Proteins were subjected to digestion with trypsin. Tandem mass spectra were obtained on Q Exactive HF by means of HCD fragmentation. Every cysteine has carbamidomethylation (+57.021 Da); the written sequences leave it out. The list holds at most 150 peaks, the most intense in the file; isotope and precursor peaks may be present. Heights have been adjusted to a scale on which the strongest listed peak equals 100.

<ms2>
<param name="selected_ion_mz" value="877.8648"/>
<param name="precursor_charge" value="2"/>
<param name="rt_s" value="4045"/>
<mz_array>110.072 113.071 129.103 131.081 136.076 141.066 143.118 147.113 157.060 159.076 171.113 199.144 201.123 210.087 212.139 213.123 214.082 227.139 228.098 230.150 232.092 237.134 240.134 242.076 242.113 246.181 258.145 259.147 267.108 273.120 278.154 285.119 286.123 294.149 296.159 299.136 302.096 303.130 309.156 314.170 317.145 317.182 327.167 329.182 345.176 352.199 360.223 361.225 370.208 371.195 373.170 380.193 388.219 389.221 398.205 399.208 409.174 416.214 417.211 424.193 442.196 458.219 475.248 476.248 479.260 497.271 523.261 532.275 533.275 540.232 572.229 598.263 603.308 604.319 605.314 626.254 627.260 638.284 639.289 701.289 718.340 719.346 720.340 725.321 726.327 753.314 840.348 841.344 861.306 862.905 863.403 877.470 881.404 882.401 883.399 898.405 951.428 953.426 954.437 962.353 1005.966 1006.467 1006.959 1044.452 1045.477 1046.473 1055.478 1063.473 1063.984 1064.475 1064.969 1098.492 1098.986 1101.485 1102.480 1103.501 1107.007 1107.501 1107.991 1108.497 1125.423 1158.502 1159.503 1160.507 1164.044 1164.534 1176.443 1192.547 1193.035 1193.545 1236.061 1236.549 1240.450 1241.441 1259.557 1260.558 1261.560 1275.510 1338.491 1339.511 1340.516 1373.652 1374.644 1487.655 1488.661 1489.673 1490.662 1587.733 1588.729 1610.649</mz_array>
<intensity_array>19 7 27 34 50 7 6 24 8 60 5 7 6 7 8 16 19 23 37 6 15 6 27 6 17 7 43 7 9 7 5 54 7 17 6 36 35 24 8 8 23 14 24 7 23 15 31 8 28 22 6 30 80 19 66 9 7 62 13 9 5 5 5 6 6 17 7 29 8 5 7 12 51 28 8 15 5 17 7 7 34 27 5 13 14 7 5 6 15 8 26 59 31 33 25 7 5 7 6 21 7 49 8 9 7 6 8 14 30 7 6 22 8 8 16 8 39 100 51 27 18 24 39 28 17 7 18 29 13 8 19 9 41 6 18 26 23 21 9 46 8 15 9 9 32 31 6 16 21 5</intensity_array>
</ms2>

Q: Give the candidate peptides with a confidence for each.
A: GTTGVVDYTCYEDM[Oxidation]K (almost certain)

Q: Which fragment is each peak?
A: a5 at 388.219, b5-H2O at 398.205, b5 at 416.214, b2 at 159.076, immonium Y at 136.076, y10 at 1339.511, int(TGV) at 258.145, y9 at 1240.450, b4-H2O at 299.136, a2 at 131.081, int(TGV-H2O) at 240.134, y1-H2O at 129.103, y1 at 147.113, b4 at 317.145, y3-CH4SO at 345.176, int(GVVD) at 371.195, y7 at 962.353, a5 isotope at 389.221, y9-CH4SO at 1176.443, y8 at 1125.423, b3-H2O at 242.113, y2 at 294.149, b6-H2O at 497.271, y6 at 861.306, b5-H2O isotope at 399.208, y10 isotope at 1340.516, int(VVD) at 314.170, int(TGV) isotope at 259.147, y3 at 409.174, b2-H2O at 141.066, y2-CH4SO at 230.150, y14-H2O²⁺ at 840.348
Further peaks fit a co-eluting peptide: ASSGLSDGSAAHVDLTGGYYDAGDNVK, 3+, precursor 876.40. Ions: y2 at 246.181, b4 at 303.130, y3 at 360.223, y4 at 475.248, y5 at 532.275, y6 at 603.308, y7 at 718.340, y8 at 881.404, y10 at 1101.485, y11 at 1158.502, y12 at 1259.557, y14 at 1487.655